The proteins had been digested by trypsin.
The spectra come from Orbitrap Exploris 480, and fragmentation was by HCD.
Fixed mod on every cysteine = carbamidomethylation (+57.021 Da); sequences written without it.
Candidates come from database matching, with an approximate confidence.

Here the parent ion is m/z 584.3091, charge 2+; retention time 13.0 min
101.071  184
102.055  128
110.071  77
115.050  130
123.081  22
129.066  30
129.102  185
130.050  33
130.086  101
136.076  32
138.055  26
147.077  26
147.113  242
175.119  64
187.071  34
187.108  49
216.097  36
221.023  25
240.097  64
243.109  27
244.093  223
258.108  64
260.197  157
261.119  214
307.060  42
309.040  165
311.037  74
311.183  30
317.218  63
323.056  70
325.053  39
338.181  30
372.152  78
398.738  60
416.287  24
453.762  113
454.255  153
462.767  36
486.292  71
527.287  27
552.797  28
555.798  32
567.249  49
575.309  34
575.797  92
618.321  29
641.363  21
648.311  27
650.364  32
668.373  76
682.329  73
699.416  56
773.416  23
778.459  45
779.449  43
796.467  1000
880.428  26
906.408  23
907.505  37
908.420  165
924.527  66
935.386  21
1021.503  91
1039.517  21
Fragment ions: 101.07 is imm Q | 102.06 is imm E | 115.05 is b2 | 129.10 is y1-H2O | 130.09 is y1-NH3 | 147.11 is y1 | 187.07 is GE internal | 216.10 is a3 | 240.10 is EQ-H2O internal | 244.09 is b3 | 258.11 is EQ internal | 260.20 is y2 | 311.18 is PGR internal | 372.15 is b4 | 398.74 is y7(2+) | 453.76 is y8-H2O(2+) | 454.26 is y8-NH3(2+) | 462.77 is y8(2+) | 486.29 is y4 | 527.29 is y9(2+) | 555.80 is y10(2+) | 575.31 is precursor-H2O(2+) | 575.80 is precursor-NH3(2+) | 650.36 is PGRPEL internal | 682.33 is b7 | 699.42 is y6 | 778.46 is y7-H2O | 796.47 is y7 | 880.43 is a9 | 907.51 is y8-NH3 | 908.42 is b9 | 924.53 is y8 | 1021.50 is b10
Best candidate: GGEQPGRPELK
Conf.: high, 99%
Formula: C49H82N16O17 | Monoisotopic mass: 1166.6044 Da | Precursor error: -0.6 ppm | Explained intensity: 72% | Cleavages seen: 8 of 10 | Protein's organism: Streptomyces albidoflavus | Observed mass: 1166.604 Da